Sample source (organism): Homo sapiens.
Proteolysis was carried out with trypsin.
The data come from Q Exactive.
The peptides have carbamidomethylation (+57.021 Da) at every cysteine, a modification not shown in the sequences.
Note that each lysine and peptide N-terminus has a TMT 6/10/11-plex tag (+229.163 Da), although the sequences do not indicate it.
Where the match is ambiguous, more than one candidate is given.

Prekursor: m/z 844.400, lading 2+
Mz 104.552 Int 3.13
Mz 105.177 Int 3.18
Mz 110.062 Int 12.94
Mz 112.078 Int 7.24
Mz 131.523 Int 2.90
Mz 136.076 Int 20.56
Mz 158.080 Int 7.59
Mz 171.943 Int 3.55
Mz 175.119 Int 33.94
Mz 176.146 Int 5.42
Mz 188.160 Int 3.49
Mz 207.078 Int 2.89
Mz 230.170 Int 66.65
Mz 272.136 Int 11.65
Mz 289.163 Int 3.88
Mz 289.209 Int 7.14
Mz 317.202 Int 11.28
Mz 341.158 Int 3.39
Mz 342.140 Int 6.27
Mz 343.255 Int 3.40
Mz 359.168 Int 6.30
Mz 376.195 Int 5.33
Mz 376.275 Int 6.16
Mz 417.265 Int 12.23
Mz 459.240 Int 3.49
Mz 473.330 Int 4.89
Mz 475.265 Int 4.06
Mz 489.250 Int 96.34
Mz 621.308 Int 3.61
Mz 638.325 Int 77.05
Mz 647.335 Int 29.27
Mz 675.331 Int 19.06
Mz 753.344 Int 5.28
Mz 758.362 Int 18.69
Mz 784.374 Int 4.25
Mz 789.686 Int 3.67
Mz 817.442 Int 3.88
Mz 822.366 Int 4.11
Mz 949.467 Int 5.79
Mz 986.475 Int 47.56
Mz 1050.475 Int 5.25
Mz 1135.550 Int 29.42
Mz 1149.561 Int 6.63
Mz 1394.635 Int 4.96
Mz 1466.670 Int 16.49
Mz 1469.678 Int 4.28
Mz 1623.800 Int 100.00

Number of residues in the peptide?
It has 12 residues.

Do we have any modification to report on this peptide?
Yes. Present: oxidation on M5.

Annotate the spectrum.
136.076 = imm(Y), 175.119 = y1, 230.170 = tag ion, 272.136 = y2-NH3, 289.163 = y2, 289.209 = a1, 317.202 = b1, 359.168 = y3-NH3, 376.195 = y3, 475.265 = y4, 489.250 = b3, 638.325 = y5, 647.335 = a4, 675.331 = b4, 753.344 = y6, 822.366 = b5, 986.475 = b7-CH4SO, 1050.475 = b7, 1135.550 = y9-CH4SO

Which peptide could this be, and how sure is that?
SGDWM[+15.9949]IDYVSNR (confident, 99%)